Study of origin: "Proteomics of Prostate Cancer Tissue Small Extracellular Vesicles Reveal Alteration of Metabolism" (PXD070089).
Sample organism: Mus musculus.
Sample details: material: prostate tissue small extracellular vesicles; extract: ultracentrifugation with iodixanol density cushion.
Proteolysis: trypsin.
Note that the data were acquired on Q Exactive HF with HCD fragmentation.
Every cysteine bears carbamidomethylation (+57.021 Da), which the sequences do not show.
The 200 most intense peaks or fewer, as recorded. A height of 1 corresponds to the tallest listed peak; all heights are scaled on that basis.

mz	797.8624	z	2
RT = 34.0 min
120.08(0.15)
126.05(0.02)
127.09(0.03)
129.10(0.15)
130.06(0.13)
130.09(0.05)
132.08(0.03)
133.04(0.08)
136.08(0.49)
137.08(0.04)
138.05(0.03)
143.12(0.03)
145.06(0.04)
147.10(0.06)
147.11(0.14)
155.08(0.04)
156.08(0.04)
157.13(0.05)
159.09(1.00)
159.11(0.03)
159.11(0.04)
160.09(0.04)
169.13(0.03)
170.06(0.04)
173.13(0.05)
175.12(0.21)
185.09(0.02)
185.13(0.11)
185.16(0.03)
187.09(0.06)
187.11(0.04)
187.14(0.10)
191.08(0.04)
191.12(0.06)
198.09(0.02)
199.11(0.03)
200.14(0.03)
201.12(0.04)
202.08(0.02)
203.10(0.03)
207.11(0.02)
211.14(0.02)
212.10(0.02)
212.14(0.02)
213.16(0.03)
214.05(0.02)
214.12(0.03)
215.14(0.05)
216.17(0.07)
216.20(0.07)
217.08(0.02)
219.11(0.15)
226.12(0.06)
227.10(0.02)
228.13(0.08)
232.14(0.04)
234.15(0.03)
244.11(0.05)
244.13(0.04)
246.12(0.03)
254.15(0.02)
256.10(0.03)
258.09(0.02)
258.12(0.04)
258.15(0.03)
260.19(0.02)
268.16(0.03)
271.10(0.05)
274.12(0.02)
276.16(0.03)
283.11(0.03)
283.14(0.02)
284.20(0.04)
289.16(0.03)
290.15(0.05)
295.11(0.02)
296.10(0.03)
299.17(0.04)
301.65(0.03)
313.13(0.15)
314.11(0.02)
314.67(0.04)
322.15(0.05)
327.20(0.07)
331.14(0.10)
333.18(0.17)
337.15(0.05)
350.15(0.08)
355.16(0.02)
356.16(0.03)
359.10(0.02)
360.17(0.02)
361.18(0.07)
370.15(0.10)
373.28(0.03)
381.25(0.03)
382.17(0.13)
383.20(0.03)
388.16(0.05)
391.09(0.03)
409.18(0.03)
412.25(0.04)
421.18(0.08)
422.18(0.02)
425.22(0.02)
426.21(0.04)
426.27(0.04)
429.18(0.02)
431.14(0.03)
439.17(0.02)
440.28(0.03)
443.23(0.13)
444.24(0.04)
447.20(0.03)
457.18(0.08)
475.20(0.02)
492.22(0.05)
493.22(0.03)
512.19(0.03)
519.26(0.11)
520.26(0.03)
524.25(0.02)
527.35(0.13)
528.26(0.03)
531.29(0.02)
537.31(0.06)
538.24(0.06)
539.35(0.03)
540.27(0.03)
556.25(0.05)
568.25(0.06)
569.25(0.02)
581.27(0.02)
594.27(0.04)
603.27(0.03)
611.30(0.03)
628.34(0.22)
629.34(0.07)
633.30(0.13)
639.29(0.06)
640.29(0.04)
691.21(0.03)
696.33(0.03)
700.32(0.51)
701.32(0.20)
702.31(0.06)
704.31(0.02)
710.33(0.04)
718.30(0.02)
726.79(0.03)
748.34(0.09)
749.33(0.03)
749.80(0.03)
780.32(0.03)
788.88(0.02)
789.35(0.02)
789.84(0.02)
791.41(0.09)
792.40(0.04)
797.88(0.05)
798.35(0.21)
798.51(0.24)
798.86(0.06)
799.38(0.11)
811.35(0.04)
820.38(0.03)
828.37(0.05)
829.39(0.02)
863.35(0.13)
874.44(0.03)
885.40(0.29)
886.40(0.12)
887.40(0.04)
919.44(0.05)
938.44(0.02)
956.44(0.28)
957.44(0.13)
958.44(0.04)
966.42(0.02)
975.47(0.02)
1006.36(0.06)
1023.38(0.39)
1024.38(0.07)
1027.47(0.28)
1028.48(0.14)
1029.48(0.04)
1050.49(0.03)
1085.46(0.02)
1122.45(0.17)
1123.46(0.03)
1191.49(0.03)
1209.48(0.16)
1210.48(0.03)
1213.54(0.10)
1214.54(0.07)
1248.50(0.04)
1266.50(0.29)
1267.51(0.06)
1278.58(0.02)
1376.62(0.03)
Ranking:
1) FAYWAAGQPCPGGGR	very strong, 99%
Modified residues: only the fixed ones
Matched intensity: 41%
Bonds covered: 12 of 14
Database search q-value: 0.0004
Protein's organism: Mus musculus
Termini: one end was not made by the enzyme
Marked peaks: 120.08 Imm-F, 127.09 internal-PG-CO, 133.04 Imm-C(cam), 136.08 Imm-Y, 137.08 Imm-Y isotope, 155.08 internal-PG, 159.09 Imm-W, 160.09 Imm-W isotope, 175.12 y1, 191.12 a2, 212.10 internal-PGG, 219.11 b2, 226.12 internal-QP, 232.14 y2, 258.09 internal-PC, 283.14 internal-GQP, 289.16 y3, 322.15 internal-YW-CO, 350.15 internal-YW, 382.17 b3, 421.18 internal-AYW, 426.21 y5-NH3, 443.23 y5, 444.24 y5 isotope, 492.22 internal-AYWA, 493.22 internal-AYWA isotope, 568.25 b4, 569.25 b4 isotope, 603.27 y6, 639.29 b5, 640.29 b5 isotope, 700.32 y7, 701.32 y7 isotope, 710.33 b6, 789.35 precursor-NH3++, 811.35 y8-NH3, 828.37 y8, 885.40 y9, 886.40 y9 isotope, 887.40 y9 2nd isotope, 956.44 y10, 957.44 y10 isotope, 958.44 y10 2nd isotope, 1027.47 y11, 1028.48 y11 isotope, 1029.48 y11 2nd isotope, 1213.54 y12, 1214.54 y12 isotope, 1376.62 y13